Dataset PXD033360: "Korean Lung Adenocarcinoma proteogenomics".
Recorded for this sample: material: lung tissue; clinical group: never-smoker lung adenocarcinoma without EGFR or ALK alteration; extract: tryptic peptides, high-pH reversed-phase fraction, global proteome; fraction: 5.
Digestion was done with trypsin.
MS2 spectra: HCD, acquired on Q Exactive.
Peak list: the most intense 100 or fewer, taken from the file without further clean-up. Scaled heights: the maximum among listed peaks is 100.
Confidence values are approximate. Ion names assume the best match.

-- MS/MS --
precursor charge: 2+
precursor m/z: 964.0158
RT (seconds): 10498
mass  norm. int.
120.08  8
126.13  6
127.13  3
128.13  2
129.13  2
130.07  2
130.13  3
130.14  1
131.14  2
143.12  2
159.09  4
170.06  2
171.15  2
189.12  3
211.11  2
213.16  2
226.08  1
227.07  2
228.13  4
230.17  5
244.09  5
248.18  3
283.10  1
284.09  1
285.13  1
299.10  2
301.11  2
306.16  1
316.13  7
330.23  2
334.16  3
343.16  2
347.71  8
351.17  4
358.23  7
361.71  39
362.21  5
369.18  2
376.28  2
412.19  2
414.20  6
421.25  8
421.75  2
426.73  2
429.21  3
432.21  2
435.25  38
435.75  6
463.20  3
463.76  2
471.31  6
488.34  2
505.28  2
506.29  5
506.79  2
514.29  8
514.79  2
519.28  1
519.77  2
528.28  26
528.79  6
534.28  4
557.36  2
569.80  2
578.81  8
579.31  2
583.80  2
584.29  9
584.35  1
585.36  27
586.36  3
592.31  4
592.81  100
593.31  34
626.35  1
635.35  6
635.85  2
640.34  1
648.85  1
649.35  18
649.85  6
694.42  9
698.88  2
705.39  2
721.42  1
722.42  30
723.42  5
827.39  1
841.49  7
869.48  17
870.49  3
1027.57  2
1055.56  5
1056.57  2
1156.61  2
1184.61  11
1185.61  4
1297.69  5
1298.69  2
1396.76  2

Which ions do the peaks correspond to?
120.08	Imm-F
126.13	tag reporter
127.13	tag reporter
128.13	tag reporter
129.13	tag reporter
130.13	tag reporter
130.14	tag reporter
131.14	tag reporter
159.09	Imm-W
189.12	y2
213.16	int IV
228.13	int LN
230.17	cleaved tag
244.09	int QD
285.13	int HF
301.11	int QDG
306.16	int FW-CO
316.13	int WE
330.23	a1
334.16	int FW
343.16	int VQD
358.23	b1
414.20	y4-H2O
429.21	int WEI
432.21	y4
463.20	int FWE
471.31	b2
528.28	int WEIV
557.36	a3
583.80	b7-H2O 2+
584.29	b7-NH3 2+
585.36	b3
586.36	b3 isotope
592.81	b7 2+
593.31	b7 2+ isotope
640.34	b8-H2O 2+
649.35	b8 2+
649.85	b8 2+ isotope
694.42	a4
698.88	b9 2+
705.39	b4-NH3
722.42	b4
723.42	b4 isotope
841.49	a5
869.48	b5
870.49	b5 isotope
1027.57	a6
1055.56	b6
1056.57	b6 isotope
1156.61	a7
1184.61	b7
1185.61	b7 isotope
1297.69	b8
1298.69	b8 isotope
1396.76	b9

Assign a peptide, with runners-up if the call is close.
1. [TMT6plex]-QLNHFWEIVVQDGI (prob. 99%)

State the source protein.
X-ray repair cross-complementing protein 5 (XRCC5, P13010), residues 670 to 683.